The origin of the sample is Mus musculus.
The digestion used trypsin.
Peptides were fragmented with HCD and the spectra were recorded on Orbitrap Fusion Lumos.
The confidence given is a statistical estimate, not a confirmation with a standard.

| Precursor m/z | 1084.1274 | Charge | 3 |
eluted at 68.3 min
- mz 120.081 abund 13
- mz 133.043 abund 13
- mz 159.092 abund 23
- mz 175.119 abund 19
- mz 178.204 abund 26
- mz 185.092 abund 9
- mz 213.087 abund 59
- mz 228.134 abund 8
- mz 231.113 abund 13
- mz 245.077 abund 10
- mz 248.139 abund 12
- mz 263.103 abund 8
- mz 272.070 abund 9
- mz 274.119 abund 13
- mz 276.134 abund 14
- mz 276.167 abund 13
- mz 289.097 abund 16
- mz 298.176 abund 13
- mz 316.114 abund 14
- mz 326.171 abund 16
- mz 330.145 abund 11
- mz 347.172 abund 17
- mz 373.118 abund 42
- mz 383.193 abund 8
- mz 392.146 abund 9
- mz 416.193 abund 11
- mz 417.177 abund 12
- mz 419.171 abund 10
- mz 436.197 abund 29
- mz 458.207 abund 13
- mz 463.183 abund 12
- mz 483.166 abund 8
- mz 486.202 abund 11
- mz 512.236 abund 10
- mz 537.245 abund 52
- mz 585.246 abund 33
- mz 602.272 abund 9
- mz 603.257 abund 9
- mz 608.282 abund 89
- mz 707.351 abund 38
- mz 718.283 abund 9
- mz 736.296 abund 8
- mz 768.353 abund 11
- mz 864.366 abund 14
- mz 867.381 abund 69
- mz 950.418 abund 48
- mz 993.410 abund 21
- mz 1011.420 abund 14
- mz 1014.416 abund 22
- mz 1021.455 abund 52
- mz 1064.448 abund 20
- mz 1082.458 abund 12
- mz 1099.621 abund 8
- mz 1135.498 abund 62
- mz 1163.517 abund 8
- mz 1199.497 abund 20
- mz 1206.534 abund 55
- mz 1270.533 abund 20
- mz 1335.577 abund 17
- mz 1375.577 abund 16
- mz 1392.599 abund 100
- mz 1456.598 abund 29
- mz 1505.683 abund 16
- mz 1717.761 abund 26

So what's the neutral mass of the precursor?
From (m/z − 1.00728) × 3 we get 3249.360 Da.

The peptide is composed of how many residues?
28 residues long.

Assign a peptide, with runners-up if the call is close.
QFASWFDEAVQC[Carbamidomethyl]PDIGEANAM[Oxidation]C[Carbamidomethyl]VATC[Carbamidomethyl]TR, almost certain

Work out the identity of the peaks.
y13-CH4SO: 1392.599
y5: 608.282
y7: 867.381
y10-CH4SO: 1135.498
int PD: 213.087
y11-CH4SO: 1206.534
y4: 537.245
y9-CH4SO: 1021.455
y8-CH4SO: 950.418
int C[Carbamidomethyl]PD: 373.118
y6: 707.351
y3: 436.197
y13: 1456.598
y16-CH4SO: 1717.761
imm W: 159.092
y8: 1014.416
b8-H2O: 993.410
b9-H2O: 1064.448
y11: 1270.533
y10: 1199.497
y1: 175.119
y12-CH4SO: 1335.577
b3: 347.172
int QC[Carbamidomethyl]: 289.097
int PDI: 326.171
y14-CH4SO: 1505.683
b7-H2O: 864.366
b8: 1011.420
int DEA: 316.114
b2: 276.134
imm C(cam): 133.043
y2: 276.167
int SW: 274.119
imm F: 120.081
int FDEA: 463.183
a2: 248.139
b9: 1082.458
b4-NH3: 417.177
b3-NH3: 330.145
int C[Carbamidomethyl]PDI: 486.202
b4-H2O: 416.193
int PDIGE: 512.236
int DE: 245.077
y3-NH3: 419.171
int PD-CO: 185.092
b5-H2O: 602.272
int FDE: 392.146
b5-NH3: 603.257
int FD: 263.103
b10-H2O: 1163.517
int VQ: 228.134
int PDIG: 383.193

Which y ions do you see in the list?
y1, y2, y3, y4, y5, y6, y7, y8, y10, y11 and y13.

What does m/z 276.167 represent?
The identity of the m/z 276.167 peak is y2: the last 2 residues (TR), charge 1+.